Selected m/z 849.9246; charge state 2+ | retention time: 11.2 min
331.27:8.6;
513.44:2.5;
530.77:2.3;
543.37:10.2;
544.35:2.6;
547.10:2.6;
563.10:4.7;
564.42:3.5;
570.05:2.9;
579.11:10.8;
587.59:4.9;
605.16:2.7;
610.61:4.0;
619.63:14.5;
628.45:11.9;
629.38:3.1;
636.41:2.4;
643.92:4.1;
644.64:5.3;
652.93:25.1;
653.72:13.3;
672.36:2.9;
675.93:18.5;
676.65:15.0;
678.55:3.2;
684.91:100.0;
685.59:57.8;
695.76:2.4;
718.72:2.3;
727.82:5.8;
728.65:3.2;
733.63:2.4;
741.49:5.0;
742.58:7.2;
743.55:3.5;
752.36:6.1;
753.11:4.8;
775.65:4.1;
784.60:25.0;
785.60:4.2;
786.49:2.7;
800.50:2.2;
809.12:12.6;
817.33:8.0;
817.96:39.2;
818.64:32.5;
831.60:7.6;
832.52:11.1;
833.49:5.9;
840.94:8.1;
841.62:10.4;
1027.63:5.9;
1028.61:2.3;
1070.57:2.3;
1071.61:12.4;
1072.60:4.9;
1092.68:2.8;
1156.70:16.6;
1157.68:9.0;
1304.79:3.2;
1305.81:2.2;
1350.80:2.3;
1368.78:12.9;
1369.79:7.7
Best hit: SKDPN(+0.98)EKRDHM(+15.99)VLL
P(correct): 98%
Mods: deamidation on N5 and oxidation on M11 | Mass error: -3.5 ppm | Protein match: Green fluorescent protein (GFP, P42212) | Residues: 208-221 | Organism: Aequorea victoria | Neutral mass: 1697.835 Da | Residues whose order the peaks leave open: S1-K2, R8-D9, H10-L13
Fragment assignments: 331.27 b(3), 543.37 b(5), 544.35 b(5) M+1, 579.11 y(9)++, 628.45 y(5), 629.38 y(5) M+1, 636.41 y(10)++, 672.36 b(6), 675.93 y(11)-H2O++, 684.91 y(11)++, 742.58 y(12)++, 784.60 b(13)++, 800.50 b(7), 840.94 p-H2O++, 1027.63 y(8), 1028.61 y(8) M+1, 1071.61 b(9), 1072.60 b(9) M+1, 1156.70 y(9), 1157.68 y(9) M+1, 1350.80 y(11)-H2O, 1368.78 y(11), 1369.79 y(11) M+1

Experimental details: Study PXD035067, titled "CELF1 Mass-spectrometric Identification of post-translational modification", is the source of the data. Sample organism: Homo sapiens. Conditions of this sample: strain: MCF-10A; material: cells, GFP-CELF1 immunoprecipitate gel band; genotype: overexpression of GFP-tagged wild-type CELF1; extract: chymotrypsin digest. The protein sample was treated with chymotrypsin for digestion. Fragmentation was carried out by CID, with Orbitrap Fusion Lumos as the instrument. Low-resolution MS/MS; allow 0.5 m/z on fragment masses.